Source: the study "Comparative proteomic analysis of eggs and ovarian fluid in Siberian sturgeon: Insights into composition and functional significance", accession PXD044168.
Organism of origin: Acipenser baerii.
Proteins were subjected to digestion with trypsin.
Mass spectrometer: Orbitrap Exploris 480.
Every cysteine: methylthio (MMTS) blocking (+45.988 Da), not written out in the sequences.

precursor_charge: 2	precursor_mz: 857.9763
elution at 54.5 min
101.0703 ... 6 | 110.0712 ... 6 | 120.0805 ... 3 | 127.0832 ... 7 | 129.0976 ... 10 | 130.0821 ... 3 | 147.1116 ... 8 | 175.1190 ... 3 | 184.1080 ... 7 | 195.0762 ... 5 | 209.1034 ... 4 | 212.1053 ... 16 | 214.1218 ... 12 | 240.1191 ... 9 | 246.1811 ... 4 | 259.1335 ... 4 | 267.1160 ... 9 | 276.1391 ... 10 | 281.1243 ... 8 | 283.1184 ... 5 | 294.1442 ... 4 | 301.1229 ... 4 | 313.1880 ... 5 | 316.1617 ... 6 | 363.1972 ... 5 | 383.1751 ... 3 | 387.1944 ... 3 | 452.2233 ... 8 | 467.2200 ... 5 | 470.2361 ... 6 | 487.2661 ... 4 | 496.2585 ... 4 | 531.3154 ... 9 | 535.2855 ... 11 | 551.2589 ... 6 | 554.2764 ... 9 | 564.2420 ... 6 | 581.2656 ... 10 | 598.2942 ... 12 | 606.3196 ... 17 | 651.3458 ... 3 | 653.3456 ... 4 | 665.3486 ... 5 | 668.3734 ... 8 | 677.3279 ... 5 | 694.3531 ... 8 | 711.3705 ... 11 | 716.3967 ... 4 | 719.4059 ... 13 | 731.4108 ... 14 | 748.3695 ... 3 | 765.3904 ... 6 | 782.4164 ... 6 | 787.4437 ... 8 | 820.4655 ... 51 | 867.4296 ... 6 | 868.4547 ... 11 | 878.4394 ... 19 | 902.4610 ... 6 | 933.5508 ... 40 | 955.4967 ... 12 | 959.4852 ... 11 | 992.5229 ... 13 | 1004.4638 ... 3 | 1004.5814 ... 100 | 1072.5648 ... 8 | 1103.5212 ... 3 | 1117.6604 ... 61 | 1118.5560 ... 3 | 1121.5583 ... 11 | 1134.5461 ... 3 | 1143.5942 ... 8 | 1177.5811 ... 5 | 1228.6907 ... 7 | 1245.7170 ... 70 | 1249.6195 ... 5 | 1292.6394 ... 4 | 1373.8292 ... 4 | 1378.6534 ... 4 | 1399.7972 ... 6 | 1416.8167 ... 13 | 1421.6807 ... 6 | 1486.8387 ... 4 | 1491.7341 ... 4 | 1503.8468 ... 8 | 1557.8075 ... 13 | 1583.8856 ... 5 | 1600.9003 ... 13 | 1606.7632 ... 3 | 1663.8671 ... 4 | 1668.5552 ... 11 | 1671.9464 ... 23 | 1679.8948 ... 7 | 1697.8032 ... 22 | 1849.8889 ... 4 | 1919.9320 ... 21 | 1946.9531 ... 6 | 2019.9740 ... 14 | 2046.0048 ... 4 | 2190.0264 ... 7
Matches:
1) NPSK[Carbamyl]QIAITLAATSTR | 0.90
Modified residues: carbamylation on K4
Theoretical neutral mass: 1713.9373 Da
Observed mass: 1713.938 Da
Residues whose order the peaks leave open: I8-T9, A12-T13, S14-T15
Fragment annotation:
101.0703  immonium Q
175.1190  y1
184.1080  a2
195.0762  b2-NH3
212.1053  b2
281.1243  b3-H2O
313.1880  internal-QIA
363.1972  y3
452.2233  b4-H2O
470.2361  b4
535.2855  y5
581.2656  b5-NH3
598.2942  b5
606.3196  y6
668.3734  b13-NH3^2
694.3531  b6-NH3
711.3705  b6
719.4059  y7
765.3904  b7-NH3
782.4164  b7
1004.5814  y10
1117.6604  y11
1228.6907  y12-NH3
1245.7170  y12
1399.7972  y13-NH3
1416.8167  y13
1486.8387  y14-NH3
1503.8468  y14
1583.8856  y15-NH3
1600.9003  y15